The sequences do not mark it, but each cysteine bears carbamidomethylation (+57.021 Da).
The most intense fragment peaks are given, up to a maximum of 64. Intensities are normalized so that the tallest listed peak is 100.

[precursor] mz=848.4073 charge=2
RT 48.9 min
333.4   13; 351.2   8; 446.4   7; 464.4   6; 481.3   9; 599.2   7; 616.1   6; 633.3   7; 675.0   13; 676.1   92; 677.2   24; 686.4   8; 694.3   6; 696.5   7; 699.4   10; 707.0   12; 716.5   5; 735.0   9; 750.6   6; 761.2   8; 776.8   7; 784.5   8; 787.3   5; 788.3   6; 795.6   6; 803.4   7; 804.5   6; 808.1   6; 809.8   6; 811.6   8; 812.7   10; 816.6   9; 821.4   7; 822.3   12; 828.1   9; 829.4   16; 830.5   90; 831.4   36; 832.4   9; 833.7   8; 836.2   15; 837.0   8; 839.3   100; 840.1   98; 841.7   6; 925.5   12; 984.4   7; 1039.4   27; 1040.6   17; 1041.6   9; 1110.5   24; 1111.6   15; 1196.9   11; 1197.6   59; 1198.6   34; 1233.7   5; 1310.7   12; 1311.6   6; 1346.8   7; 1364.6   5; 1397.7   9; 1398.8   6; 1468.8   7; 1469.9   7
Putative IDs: {"QVASISANNDSYIGEK": 0.99}
Elemental formula: C71H114N20O28
Error: -6.5 ppm
Share of listed intensity explained: 40%
Bond coverage: 11 of 15
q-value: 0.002
Observed mass: 1694.800 Da
Specificity: one end was not made by the enzyme
Residues whose order the peaks leave open: N9-D10, S11-Y12, G14-K16
What each peak is:
mz,ion
333.4,y3 +GEK
446.4,y4 +I
696.5,y6 +SY
925.5,y8 +ND
1039.4,y9 +N
1110.5,y10 +A
1197.6,y11 +S
1310.7,y12 +I
1397.7,y13 +S
699.4,y13++
1468.8,y14 +A
735.0,y14++
784.5,y15++ +V
481.3,b5-H2O
1233.7,b12-NH3
1346.8,b13-NH3
839.3,precursor-H2O++
1040.6,y9 isotope
1111.6,y10 isotope
1198.6,y11 isotope
1311.6,y12 isotope
1398.8,y13 isotope
1469.9,y14 isotope

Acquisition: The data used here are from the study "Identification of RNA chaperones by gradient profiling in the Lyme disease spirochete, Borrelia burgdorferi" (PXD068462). This sample is of Borreliella burgdorferi origin. The sample: run type: fraction series; strain: B31-5A4; material: cell lysate; medium: BSK-II medium; extract: glycerol gradient 10-40% fraction; fraction: fraction 7. Protease for the digest: trypsin. Measured on LTQ Orbitrap Velos (CID). Fragment m/z values are accurate only to about 0.5.